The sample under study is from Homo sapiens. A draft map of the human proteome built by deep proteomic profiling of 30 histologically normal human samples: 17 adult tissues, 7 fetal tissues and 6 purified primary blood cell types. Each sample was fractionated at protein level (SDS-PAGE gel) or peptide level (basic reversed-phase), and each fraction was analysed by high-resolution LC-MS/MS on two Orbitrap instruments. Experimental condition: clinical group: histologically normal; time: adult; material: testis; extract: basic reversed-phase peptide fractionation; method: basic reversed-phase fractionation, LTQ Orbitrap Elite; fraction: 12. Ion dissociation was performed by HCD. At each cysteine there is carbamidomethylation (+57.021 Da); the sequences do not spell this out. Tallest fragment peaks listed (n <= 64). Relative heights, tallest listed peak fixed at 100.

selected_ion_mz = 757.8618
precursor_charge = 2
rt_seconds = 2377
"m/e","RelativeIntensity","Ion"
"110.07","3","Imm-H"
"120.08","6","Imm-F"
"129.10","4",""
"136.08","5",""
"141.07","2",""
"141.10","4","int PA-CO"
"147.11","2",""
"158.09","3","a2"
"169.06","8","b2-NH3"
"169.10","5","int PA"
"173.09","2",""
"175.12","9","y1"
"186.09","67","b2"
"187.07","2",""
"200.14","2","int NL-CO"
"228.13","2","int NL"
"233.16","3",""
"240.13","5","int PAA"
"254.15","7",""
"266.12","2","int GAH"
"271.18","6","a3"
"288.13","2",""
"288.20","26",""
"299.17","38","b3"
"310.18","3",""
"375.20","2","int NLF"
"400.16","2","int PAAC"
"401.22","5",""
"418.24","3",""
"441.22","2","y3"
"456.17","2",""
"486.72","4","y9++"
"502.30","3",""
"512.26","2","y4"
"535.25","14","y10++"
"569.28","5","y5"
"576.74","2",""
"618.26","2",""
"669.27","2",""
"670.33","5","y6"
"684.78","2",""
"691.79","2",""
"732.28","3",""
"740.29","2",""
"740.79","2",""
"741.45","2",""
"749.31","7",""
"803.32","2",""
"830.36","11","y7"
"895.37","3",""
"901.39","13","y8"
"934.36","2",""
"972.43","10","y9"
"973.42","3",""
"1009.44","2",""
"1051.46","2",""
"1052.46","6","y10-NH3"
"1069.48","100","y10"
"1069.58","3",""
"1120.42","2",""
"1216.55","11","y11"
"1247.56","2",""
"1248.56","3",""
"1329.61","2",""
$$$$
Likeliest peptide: ANLFPAACTGAHER
Confidence: very high, 99%
Runners-up: none in contention
PTMs: only the fixed ones
Backbone bonds with an ion: 11 of 13
Protein: Nucleoside diphosphate kinase 3 (NME3, Q13232)
Organism: Homo sapiens
Precursor neutral mass: 1513.709 Da
Order not shown by the fragments: A1-N2, H12-E13